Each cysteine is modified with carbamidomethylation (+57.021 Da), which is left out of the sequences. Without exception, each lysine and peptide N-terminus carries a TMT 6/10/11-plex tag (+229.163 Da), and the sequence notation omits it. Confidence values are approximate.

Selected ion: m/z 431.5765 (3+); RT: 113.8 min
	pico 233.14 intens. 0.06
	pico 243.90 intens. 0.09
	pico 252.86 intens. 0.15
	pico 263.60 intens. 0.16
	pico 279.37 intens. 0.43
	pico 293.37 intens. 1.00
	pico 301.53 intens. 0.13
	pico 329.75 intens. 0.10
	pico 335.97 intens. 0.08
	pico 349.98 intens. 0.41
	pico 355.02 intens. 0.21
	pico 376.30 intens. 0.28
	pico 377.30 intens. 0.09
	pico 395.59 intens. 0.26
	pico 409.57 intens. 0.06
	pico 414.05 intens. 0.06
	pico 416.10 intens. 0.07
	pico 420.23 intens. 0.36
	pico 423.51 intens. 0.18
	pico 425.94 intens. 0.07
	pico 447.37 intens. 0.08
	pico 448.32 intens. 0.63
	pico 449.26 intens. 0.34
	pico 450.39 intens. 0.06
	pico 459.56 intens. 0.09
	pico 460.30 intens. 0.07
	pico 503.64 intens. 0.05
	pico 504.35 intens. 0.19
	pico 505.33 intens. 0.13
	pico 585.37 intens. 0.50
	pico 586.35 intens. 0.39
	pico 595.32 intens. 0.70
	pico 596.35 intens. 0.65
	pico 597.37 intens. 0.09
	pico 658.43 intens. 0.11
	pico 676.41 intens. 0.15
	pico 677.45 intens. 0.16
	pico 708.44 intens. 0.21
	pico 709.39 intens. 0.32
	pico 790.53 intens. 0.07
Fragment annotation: y4 595.32 | y5 708.44 | y5++ 355.02 | b3 585.37 | b3++ 293.37 | b4++ 349.98 | b6++ 503.64 | a2 420.23 | y6++ or b5++ 423.51 | y3 or b2 448.32 | precursor-H2O+++ 425.94
Rank 1: AFHLFCLR
ID confidence: high
Calculated monoisotopic mass: 1291.7062 Da
Precursor mass error: +1.1 ppm
Source protein: Tyrosine-protein kinase BAZ1B (BAZ1B, Q9UIG0)
Observed mass: 1291.708 Da
Order not fixed by the main ion series: A1-H3, F5-C6, L7-R8

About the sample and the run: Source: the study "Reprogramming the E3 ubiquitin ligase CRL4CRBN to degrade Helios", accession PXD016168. Sample organism: Homo sapiens. Experimental condition: run type: fraction series; strain: Jurkat; material: cells; health: T-cell acute lymphoblastic leukemia cell line; time: 4 hours; tmt channels: vehicle (DMSO) x3, ALV1 1 µM, ALV2 1 µM; fraction: 8. Digestion of the proteins employed trypsin. Fragment spectra were generated by CID and measured on Orbitrap Fusion Lumos. Fragments were measured at unit resolution, so match them within 0.5 m/z.